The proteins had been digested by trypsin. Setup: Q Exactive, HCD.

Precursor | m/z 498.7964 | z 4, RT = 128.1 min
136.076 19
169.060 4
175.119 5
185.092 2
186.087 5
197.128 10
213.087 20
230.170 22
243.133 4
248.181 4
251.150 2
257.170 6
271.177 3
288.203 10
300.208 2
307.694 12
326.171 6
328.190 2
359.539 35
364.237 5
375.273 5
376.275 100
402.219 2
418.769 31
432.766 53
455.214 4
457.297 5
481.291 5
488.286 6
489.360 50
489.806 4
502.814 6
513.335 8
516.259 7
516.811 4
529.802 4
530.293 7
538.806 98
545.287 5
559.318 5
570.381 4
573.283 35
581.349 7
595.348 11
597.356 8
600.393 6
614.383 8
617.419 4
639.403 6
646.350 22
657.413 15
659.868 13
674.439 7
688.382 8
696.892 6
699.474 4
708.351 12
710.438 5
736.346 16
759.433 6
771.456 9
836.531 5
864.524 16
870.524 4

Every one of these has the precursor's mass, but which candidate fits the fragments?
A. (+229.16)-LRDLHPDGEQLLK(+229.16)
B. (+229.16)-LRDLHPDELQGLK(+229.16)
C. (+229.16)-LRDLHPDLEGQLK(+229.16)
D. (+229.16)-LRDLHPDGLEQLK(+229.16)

C

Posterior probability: 99%
Peak identities: [(185.092, "int. PD-CO"), (186.087, "int. GQ"), (213.087, "int. PD"), (230.170, "whole tag"), (243.133, "int. LE"), (251.150, "int. LH"), (307.694, "b3++"), (326.171, "int. PDL"), (359.539, "b7+++"), (364.237, "b4++"), (376.275, "y1"), (432.766, "b5++"), (455.214, "int. PDLE"), (481.291, "b6++"), (489.360, "y2"), (529.802, "b7-H2O++"), (530.293, "b7-NH3++"), (538.806, "b7++"), (595.348, "b8++"), (597.356, "b3-NH3"), (600.393, "y3-NH3"), (614.383, "b3"), (617.419, "y3"), (657.413, "y4-NH3"), (659.868, "b9++"), (674.439, "y4"), (688.382, "b10++"), (710.438, "b4-NH3"), (836.531, "a5"), (864.524, "b5")]
Another precursor seems to contribute: (+229.16)-DGNGYISAAELR/3 at m/z 498.93, with y1 175.119, y2 288.203, b2 402.219, y4 488.286, b3 516.259, y5 559.318, b4 573.283, y6 646.350, b5 736.346, y7 759.433